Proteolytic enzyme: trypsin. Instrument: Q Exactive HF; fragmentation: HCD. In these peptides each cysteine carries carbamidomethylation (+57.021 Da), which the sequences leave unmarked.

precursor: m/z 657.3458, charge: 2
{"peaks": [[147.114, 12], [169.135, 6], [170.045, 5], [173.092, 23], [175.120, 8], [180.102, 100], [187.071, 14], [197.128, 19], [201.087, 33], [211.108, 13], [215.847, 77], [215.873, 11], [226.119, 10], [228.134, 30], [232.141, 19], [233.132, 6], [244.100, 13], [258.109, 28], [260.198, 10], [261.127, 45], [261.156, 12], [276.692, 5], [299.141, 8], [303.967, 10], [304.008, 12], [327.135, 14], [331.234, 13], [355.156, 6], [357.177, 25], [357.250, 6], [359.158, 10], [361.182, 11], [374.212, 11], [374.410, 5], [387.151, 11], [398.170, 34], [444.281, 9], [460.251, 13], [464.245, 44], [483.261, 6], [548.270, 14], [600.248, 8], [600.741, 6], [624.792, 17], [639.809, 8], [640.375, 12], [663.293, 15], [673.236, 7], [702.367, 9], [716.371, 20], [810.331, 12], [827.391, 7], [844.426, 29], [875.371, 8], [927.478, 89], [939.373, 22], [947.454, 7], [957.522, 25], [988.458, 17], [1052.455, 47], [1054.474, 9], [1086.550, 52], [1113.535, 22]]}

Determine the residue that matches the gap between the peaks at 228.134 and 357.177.
The observed gap, 129.043, agrees with the residue mass of glutamate (E), 129.043.

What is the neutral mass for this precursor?
Take the m/z, subtract 1.00728, multiply what remains by 2, and you get 1312.677 Da.

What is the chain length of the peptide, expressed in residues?
11 residues long.

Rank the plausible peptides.
  VQELQQQVEGR [99%]

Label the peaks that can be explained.
y1 (175.120); y2 (232.141); y3 (361.182); y4 (460.251); y6 (716.371); y7 (844.426); y8 (957.522); y9 (1086.550); b2 (228.134); b3 (357.177); y7-NH3 (827.391); b2-NH3 (211.108)
Further peaks fit a co-eluting peptide: LM[+15.9949]IEM[+15.9949]DGTENK, 2+, precursor 656.79. Ions: y1 (147.114); b2 (261.127); y2 (261.156); b3 (374.212); y5 (548.270); y6 (663.293); y7 (810.331); y8 (939.373); y9 (1052.455)